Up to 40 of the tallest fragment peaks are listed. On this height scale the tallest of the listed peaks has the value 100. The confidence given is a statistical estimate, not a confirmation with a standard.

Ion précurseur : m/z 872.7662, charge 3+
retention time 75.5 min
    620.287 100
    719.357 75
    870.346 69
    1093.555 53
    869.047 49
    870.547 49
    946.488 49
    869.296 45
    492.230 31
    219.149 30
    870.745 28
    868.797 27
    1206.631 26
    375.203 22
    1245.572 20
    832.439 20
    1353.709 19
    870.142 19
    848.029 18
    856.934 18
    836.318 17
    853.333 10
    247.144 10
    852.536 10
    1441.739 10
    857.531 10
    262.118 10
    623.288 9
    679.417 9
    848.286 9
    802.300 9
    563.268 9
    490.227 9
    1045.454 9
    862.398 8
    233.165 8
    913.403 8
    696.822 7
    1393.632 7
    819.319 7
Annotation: y4 = 492.230; y5 +A = 563.268; y6 +G = 620.287; y7 +V = 719.357; y8 +L = 832.439; y9 +N = 946.488; y10 +F = 1093.555; y11 +L = 1206.631; y12 +F = 1353.709; b2 +FV = 247.144; b3 +Q = 375.203; b4 +D = 490.227; b8 = 862.398; b10-H2O = 1045.454; b12-H2O = 1245.572; b13-NH3 = 1393.632; a2 = 219.149; internal-FN = 262.118
Peptide call: FVQDGTVDSNLSFLFNLVGASEEK
Posterior probability: 99%
Mods: none | Elemental formula: C117H178N28O40 | Intensity explained: 53% | Backbone bonds with an ion: 13 of 23 | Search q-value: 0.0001 | Source protein: Slr1506 protein (slr1506, P73946) | Organism: Synechocystis sp. | Order not shown by the fragments: F1-V2, G5-D8, S9-S12, S21-K24

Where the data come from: The sample originates from Synechocystis sp. PCC 6803 substr. GT-I. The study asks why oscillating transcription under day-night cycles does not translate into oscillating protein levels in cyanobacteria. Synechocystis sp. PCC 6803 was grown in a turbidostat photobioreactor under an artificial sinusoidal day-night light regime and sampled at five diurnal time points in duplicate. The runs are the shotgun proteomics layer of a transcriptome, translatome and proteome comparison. The sample: strain: PCC 6803 substrain GT-I; material: cells; medium: BG-11; setting: turbidostat photobioreactor, artificial day-night light regime, 7% CO2. Protease used: trypsin. For these measurements the instrument was Q Exactive HF and fragmentation was done by HCD.